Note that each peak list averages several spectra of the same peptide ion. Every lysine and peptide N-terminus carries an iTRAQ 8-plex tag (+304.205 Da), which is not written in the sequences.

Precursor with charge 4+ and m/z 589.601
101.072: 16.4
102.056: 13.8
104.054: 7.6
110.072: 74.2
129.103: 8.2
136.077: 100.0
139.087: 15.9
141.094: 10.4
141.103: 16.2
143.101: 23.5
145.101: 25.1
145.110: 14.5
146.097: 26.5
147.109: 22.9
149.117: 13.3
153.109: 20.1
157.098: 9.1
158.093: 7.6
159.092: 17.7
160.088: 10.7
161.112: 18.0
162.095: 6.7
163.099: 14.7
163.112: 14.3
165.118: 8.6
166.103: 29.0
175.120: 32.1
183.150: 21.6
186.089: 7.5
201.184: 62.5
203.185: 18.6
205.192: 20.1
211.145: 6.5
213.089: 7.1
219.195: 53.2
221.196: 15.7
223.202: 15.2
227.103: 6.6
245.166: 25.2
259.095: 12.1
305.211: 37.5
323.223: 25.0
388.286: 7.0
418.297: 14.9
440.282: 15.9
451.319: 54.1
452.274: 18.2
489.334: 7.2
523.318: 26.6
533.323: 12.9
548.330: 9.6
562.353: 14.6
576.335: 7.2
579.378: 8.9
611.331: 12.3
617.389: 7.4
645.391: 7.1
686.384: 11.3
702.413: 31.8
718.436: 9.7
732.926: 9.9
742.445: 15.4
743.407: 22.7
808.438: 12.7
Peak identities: immonium Q = 101.072, immonium Y = 136.077, tag ion = 305.211, y1 = 451.319, b2 = 523.318, y2-NH3 = 562.353, y2 = 579.378, int(KDP) = 645.391, b3 = 686.384, b7++ = 702.413, int(GIKD) = 718.436, y3 = 742.445, b4 = 743.407
Ranking:
- FAYGIKDPIYQK [99%]
Modified residues: only the fixed ones
Formula: C91[13C]21H175N24[15N]3O27
Theoretical neutral mass: 2354.3766 Da
Taxon: Escherichia coli

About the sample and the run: The sample was sourced from Escherichia coli. Tandem mass spectra were obtained by HCD.